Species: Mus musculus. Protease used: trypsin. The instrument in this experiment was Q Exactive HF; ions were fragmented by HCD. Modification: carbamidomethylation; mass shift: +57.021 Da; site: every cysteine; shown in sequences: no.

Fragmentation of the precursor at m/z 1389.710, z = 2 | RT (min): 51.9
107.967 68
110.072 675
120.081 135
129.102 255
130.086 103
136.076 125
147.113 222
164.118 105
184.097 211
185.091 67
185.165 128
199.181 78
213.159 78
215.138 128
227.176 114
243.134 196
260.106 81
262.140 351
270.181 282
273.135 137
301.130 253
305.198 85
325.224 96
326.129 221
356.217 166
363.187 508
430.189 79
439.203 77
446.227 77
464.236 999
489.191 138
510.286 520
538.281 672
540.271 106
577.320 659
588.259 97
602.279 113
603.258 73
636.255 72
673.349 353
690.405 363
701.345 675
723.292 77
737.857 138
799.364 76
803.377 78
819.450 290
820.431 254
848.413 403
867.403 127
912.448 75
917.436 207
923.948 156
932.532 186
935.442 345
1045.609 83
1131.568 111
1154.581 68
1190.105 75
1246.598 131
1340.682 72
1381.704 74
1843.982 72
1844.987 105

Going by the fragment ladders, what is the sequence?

The precursor appears at m/z 1389.710 with charge 2+; its neutral mass is 2777.405 Da.

Reading the y ions from the C-terminus, with water plus a proton (19.018) as the start:
y1 147.113: +128.095 = K
y2 262.140: +115.027 = D
y3 363.187: +101.047 = T
y4 464.236: +101.049 = T
y5 577.320: +113.084 = L/I
y6 690.405: +113.085 = L/I
y7 819.450: +129.045 = E
y8 932.532: +113.082 = L/I
y9 1045.609: +113.077 = L/I
y? 1843.982: +798.373 = unidentified residues
MH+ exceeds the last y ion by 934.43, corresponding to unidentified residues

b series, N-terminal end first, starting from the mass of a proton (1.007):
b2 213.159: +212.152 = a mass that would fit L/I + V
b3 270.181: +57.022 = G
b5 538.281: +268.100 = a mass that would fit H + M
b6 701.345: +163.064 = Y
b7 848.413: +147.068 = F
b8 935.442: +87.029 = S
b10 1131.568: +196.126 = a mass that would fit P + V
b11 1246.598: +115.030 = D

Across the two ladders, b 1246.598 to the complement of y 1045.609: 487.21 = unidentified residues

Sequence with mass gaps: <212.152>G<268.100>YFS<196.126>D<487.21>LLELLTTDK. Each L may be isoleucine.

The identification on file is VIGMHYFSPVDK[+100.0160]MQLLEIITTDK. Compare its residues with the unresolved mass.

The gap of 212.152 is VI, calculated 212.152.
The gap of 268.100 is MH, calculated 268.099.
The gap of 196.126 is PV, calculated 196.121.
The gap of 487.21 is K[+100.0160]MQ, calculated 487.210.
Total: 2777.402 Da calculated, 2777.405 Da from the precursor.

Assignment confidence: 99%
Fragment assignments: immonium H (110.072), immonium F (120.081), y(1)-18 (129.102), y(1)-17 (130.086), immonium Y (136.076), y(1) (147.113), internal SP (185.091), a(2) (185.165), internal LL-28 (199.181), b(2) (213.159), internal IT (215.138), internal LL (227.176), internal LE (243.134), internal MQ (260.106), y(2) (262.140), b(3) (270.181), internal HY-28 (273.135), internal HY (301.130), internal GMH (326.129), internal LLE (356.217), y(3) (363.187), y(4)-18 (446.227), y(4) (464.236), internal GMHY (489.191), a(5) (510.286), b(5) (538.281), internal PVDK[+100.0160] (540.271), y(5) (577.320), a(6) (673.349), y(6) (690.405), b(6) (701.345), b(12)^2+ (737.857), internal PVDK[+100.0160]MQ (799.364), b(13)^2+ (803.377), y(7) (819.450), b(7) (848.413), b(14)^2+ (867.403), b(8)-18 (917.436), b(15)^2+ (923.948), y(8) (932.532), b(8) (935.442), y(9) (1045.609), b(10) (1131.568), b(11) (1246.598), y(15) (1843.982), y(15) M+1 (1844.987)